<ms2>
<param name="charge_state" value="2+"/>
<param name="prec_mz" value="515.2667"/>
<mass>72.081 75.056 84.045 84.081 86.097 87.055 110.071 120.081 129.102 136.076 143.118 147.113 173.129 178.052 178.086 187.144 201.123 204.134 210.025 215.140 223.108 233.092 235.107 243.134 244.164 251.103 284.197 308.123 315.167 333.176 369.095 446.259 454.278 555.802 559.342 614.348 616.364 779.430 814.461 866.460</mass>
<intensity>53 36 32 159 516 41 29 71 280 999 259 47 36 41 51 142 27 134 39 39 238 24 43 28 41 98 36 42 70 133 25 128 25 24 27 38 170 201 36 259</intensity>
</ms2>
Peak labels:
84.081	imm(K-NH3)
86.097	imm(L/I)
129.102	y1-H2O
136.076	imm(Y)
147.113	y1
223.108	a2
233.092	b2-H2O
251.103	b2
284.197	GIL internal
308.123	SYG internal
315.167	y2-H2O
333.176	y2
446.259	y3
559.342	y4
616.364	y5
779.430	y6
866.460	y7
Suggested sequence: YSYGILE(cam)K
Match confidence: moderate, 75%

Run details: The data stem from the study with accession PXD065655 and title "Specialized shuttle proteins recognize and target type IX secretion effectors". Species: Flavobacterium johnsoniae. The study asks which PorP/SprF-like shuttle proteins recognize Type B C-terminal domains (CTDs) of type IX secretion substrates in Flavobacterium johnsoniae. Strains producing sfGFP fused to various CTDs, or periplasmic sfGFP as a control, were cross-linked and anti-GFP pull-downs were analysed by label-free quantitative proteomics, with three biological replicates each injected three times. Experimental condition: strain: CJ1827 (streptomycin-resistant derivative of ATCC 17061); material: cell lysate; medium: Casitone Yeast Extract (CYE); extract: anti-GFP co-immunoprecipitation after DSSO cross-linking. Enzymatic digestion was performed using trypsin. The mass spectrometer was Q Exactive Plus. Where isotope peaks gave a fragment's charge, it was converted to its singly charged m/z.